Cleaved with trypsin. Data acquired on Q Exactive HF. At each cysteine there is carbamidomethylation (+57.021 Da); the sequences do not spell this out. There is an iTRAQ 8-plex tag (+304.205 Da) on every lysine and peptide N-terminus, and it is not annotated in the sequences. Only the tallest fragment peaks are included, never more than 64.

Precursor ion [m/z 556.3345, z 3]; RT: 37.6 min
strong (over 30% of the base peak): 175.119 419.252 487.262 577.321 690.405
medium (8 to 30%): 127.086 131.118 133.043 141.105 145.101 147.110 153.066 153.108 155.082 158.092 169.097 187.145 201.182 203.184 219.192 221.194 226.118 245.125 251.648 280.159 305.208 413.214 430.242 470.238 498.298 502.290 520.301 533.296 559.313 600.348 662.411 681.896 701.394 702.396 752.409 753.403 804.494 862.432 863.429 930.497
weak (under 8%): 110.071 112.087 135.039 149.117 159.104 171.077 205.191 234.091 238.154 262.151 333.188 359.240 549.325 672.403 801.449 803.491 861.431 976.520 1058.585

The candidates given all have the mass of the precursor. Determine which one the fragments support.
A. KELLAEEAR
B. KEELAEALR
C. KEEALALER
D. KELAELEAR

Answer B: KEELAEALR. Matches among the b and y ions: 3 for A, 9 for B, 5 for C and 3 for D.

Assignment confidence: very strong
Marked peaks: 112.087 immonium R-NH3; 158.092 y1-NH3; 175.119 y1; 280.159 y5++; 359.240 y3; 498.298 b3++; 559.313 y5; 672.403 y6; 681.896 b7-NH3++; 690.405 b7++; 801.449 y7; 930.497 y8
Likely interfering peptide: NTGIICTIGPASR, charge 3, m/z 555.31; its peaks: 262.151 y2; 333.188 y3; 430.242 y4; 487.262 y5; 520.301 b2; 577.321 b3; 600.348 y6; 701.394 y7; 803.491 b5